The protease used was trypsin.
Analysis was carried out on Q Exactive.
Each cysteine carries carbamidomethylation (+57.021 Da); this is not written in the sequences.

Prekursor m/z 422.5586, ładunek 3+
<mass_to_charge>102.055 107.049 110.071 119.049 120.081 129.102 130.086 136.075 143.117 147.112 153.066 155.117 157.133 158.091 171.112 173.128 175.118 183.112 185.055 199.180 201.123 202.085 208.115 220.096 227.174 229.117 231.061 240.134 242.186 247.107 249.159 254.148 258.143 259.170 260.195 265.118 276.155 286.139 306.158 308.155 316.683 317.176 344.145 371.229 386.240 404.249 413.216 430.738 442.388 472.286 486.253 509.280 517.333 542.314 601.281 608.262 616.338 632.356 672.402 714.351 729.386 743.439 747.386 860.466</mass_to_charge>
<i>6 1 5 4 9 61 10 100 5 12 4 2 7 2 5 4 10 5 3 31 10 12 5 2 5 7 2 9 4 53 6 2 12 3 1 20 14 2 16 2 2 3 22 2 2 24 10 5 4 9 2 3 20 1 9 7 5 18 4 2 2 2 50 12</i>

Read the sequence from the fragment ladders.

Given a precursor m/z of 422.5586 and a charge of 3+, the neutral mass equals 1264.654 Da.

y ions read from the C-terminal end; the starting point is water plus a proton (19.018):
y1 147.112: +128.094 = K
y2 276.155: +129.043 = E
y3 404.249: +128.094 = K
y4 517.333: +113.084 = L/I
y5 632.356: +115.023 = D
y6 747.386: +115.030 = D
y7 860.466: +113.080 = L/I
Gap from the last y ion to MH+: 405.20 = a gap of unknown composition

From these steps alone: <405.20>LDDLKEK. Read L as L or I.

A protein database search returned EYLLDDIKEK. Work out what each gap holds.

Gap 405.20 -> EYL (405.190)
The peptide's calculated mass is 1264.655 Da.

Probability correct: 0.99
Annotated peaks:
mz,ion
147.11,y(1)
276.16,y(2)
404.25,y(3)
517.33,y(4)
259.17,y(4)²⁺
632.36,y(5)
316.68,y(5)²⁺
747.39,y(6)
860.47,y(7)
430.74,y(7)²⁺
129.10,y(1)-H2O
130.09,y(1)-NH3
258.14,y(2)-H2O
386.24,y(3)-H2O
102.06,a(1)
265.12,a(2)
199.18,internal LL-CO
201.12,internal LD-CO
227.17,internal LL
229.12,internal LD
231.06,internal DD
242.19,internal IK
344.15,internal LDD
371.23,internal IKE
486.25,internal DIKE
136.08,imm(Y)